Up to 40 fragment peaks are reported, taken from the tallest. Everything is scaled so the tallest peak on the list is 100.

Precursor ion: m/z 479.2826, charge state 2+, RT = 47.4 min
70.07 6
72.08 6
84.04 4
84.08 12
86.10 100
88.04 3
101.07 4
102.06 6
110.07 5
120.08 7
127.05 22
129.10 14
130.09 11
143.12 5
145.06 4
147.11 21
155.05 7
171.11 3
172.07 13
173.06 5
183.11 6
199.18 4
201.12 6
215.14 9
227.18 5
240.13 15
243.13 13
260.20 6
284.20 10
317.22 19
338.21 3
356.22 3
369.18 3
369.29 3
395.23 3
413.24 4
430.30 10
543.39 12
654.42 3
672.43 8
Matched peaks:
ion	m/z
y1	147.11
y2	260.20
y3	317.22
y4	430.30
y5	543.39
y6	672.43
b2	173.06
y1-H2O	129.10
y1-NH3	130.09
y6-H2O	654.42
b2-H2O	155.05
a2	145.06
internal-LG-CO	143.12
internal-LG	171.11
internal-LL-CO	199.18
internal-LE-CO	215.14
internal-LL	227.18
internal-LE	243.13
internal-LLG	284.20
internal-LEL-H2O	338.21
internal-LEL	356.22
internal-ELLG	413.24
imm. E-H2O	84.04
imm. K-NH3	84.08
imm. L/I	86.10
imm. E	102.06
Proposed peptides:
#1 GN(deam)LELLGLK (highly likely)
Chemical formula: C43H76N10O14
Monoisotopic mass: 956.5542 Da
Intensity explained: 75%
Backbone bonds with an ion: 7 of 8
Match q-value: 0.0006
Observed mass: 956.551 Da
Order not fixed by the main ion series: G1-N2

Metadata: The protease used was trypsin. These are HCD spectra.